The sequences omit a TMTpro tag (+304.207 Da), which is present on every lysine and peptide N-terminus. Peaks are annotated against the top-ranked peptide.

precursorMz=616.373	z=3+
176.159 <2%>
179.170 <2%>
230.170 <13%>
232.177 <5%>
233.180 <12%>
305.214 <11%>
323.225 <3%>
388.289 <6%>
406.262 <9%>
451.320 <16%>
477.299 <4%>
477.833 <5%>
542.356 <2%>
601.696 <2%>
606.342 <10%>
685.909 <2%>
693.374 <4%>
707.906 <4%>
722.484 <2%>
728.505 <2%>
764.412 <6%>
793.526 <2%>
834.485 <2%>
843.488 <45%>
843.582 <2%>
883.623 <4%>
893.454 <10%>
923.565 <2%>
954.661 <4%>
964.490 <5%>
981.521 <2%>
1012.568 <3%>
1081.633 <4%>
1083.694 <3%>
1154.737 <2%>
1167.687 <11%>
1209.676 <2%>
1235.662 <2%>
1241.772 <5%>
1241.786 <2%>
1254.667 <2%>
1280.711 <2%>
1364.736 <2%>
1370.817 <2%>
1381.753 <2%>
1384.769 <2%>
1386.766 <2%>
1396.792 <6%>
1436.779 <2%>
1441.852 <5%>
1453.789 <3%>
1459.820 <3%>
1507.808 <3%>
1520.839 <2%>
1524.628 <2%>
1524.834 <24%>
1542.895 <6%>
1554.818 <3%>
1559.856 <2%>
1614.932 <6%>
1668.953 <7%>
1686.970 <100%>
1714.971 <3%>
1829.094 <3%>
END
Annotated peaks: y1 (451.320), cleaved tag (305.214), b6 (893.454), b3 (606.342), b1 (406.262), b8 (1396.792), b5 (764.412), y8 (1441.852), y3++ (477.833), b7 (964.490), y6 (1241.772), b4 (693.374), b2 (477.299), y3 (954.661), y2 (883.623), y4 (1083.694), y4++ (542.356), y7++ (685.909), y7 (1370.817), y5 (1154.737)
Best hit: TAESAEAKK [99%]
Mods: only the fixed ones | Molecular formula: C62[13C]21H142N14[15N]6O25 | Bonds covered: 8 of 8 | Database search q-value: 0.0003 | Protein: Titin (Ttn, A0A5K1VVQ9) | Location: 34745-34753 | Measured neutral mass: 1846.097 Da

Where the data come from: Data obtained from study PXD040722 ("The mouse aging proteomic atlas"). Organism(s): Mus musculus. Conditions of this sample: strain: C57BL/6J; genotype: wild type; mixed in run: ages 6, 15, 24 and 30 months. Proteins were cut into peptides with trypsin. Mass spectrometer: Orbitrap Fusion Lumos.